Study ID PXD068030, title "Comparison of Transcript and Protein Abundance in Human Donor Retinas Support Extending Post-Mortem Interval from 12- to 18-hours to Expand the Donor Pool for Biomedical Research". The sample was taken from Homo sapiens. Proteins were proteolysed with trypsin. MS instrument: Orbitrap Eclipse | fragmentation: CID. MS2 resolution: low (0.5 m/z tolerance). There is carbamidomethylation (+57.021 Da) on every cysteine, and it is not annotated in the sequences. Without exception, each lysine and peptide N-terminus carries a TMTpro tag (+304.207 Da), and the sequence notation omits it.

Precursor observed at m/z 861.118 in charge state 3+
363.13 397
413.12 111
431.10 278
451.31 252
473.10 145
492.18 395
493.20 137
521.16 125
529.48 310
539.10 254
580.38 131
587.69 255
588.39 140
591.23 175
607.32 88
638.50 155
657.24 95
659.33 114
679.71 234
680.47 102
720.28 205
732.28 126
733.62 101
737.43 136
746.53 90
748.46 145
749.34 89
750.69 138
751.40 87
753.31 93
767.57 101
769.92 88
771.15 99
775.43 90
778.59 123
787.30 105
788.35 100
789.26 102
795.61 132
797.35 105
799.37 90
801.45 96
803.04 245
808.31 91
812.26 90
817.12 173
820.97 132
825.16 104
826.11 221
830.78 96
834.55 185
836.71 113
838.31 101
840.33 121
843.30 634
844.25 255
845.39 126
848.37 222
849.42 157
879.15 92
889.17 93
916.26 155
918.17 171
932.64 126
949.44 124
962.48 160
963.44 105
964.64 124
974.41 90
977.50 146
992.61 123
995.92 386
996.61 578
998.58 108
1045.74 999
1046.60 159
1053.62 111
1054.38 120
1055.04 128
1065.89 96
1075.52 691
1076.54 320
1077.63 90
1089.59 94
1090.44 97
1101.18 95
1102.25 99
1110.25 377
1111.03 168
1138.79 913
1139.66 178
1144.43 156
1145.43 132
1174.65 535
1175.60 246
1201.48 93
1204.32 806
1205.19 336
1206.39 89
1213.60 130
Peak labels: 363.13 -> y3+; 492.18 -> y4+; 493.20 -> y4+ M+1; 591.23 -> y5+; 720.28 -> y6+; 746.53 -> b11++; 748.46 -> b4+; 749.34 -> b4+ M+1; 803.04 -> b12++; 848.37 -> y7+; 962.48 -> b6+; 963.44 -> b6+ M+1; 974.41 -> y17++; 995.92 -> b15++; 1045.74 -> b16++; 1075.52 -> b7+; 1076.54 -> b7+ M+1; 1090.44 -> y9+; 1110.25 -> b17++; 1138.79 -> b18++; 1174.65 -> b8+; 1175.60 -> b8+ M+1; 1204.32 -> b19++
Top hit: TLDNLTIVTTDLEQEVEGMR
Assignment confidence: almost certain
PTMs: only the fixed ones | Formula: C103[13C]7H186N26[15N]2O40S | Intensity explained: 41% | Backbone bonds with an ion: 14 of 19 | Protein match: Keratin, type I cytoskeletal 23 (KRT23, Q9C075) | Position in protein: 181-200 | Protein's organism: Homo sapiens | Observed mass: 2580.332 Da | Stretches of unproven order: T1-D3, L5-T6, T9-D11